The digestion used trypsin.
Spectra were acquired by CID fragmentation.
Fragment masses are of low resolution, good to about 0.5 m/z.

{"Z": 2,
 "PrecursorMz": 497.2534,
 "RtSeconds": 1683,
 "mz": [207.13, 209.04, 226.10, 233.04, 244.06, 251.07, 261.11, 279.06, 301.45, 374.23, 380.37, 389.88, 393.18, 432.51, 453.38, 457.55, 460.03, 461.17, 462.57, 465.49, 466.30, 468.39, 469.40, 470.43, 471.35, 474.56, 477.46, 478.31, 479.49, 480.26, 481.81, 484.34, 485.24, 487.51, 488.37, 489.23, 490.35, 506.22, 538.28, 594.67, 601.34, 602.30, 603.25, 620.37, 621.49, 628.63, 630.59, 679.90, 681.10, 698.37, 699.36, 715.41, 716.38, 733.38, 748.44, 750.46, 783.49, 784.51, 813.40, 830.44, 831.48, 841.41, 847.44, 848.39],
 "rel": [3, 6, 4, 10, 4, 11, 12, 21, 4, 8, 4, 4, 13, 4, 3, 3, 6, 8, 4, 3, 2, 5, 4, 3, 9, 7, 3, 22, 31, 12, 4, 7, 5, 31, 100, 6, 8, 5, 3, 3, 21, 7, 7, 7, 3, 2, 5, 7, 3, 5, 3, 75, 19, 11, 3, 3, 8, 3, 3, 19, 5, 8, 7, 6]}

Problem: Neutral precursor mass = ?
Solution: M = (m/z − 1.00728) × 2 = 992.492 Da.

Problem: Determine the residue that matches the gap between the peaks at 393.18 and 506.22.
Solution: The distance between the peaks is 113.04, which fits the residue mass of leucine or isoleucine (L/I), 113.08.

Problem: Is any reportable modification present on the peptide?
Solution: Negative.

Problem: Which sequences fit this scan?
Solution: {"YDNININK": "confident, 99%"}

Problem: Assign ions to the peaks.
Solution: 715.41 -> y6 | 601.34 -> y5 | 279.06 -> b2 | 830.44 -> y7 | 716.38 -> y6 13C | 393.18 -> b3 | 261.11 -> b2-H2O or y2 | 251.07 -> a2 | 733.38 -> b6 | 471.35 -> y4-NH3 | 374.23 -> y3 | 847.44 -> b7 | 620.37 -> b5 | 698.37 -> y6-NH3 | 506.22 -> b4 | 831.48 -> y7 13C | 813.40 -> y7-NH3 | 699.36 -> y6-NH3 13C | 621.49 -> b5 13C

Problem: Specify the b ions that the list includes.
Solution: b2, b3, b4, b5, b6 and b7.

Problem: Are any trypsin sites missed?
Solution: No.